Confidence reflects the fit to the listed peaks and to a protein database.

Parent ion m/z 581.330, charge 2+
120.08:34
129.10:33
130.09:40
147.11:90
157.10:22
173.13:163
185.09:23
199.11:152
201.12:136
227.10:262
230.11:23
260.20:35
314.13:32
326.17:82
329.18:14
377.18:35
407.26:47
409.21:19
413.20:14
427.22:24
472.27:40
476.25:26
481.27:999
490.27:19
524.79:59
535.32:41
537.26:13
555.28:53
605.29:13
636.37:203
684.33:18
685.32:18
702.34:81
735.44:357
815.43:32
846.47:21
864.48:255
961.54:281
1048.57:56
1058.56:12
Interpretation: ISPEVTQFIK
Posterior probability: 99%
Intensity explained: 97%; Backbone bonds with an ion: 9 of 9; From protein: Sentrin-specific protease 8 (SENP8, Q96LD8); Location: 54-63; Protein's organism: Homo sapiens; Order taken from the database: none
Interpreted peaks:
120.08:34 F immonium
129.10:33 y1-H2O+
130.09:40 y1-NH3+
147.11:90 y1+
157.10:22 internal-SP-CO
173.13:163 a2+
185.09:23 internal-SP
199.11:152 internal-PE-CO
201.12:136 b2+
227.10:262 internal-PE
230.11:23 internal-TQ
260.20:35 y2+
314.13:32 internal-SPE
326.17:82 internal-PEV
329.18:14 internal-VTQ
377.18:35 internal-TQF
407.26:47 y3+
409.21:19 b4-H2O+
413.20:14 internal-SPEV
427.22:24 b4+
472.27:40 y8-H2O++
476.25:26 internal-VTQF
481.27:999 y8++
490.27:19 internal-TQFI
524.79:59 y9++
535.32:41 y4+
537.26:13 none
555.28:53 internal-PEVTQ
605.29:13 none
636.37:203 y5+
684.33:18 none
685.32:18 none
702.34:81 internal-PEVTQF
735.44:357 y6+
815.43:32 none
846.47:21 y7-H2O+
864.48:255 y7+
961.54:281 y8+
1048.57:56 y9+
1058.56:12 none

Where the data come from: Organism(s): Homo sapiens. Precursors were fragmented using HCD.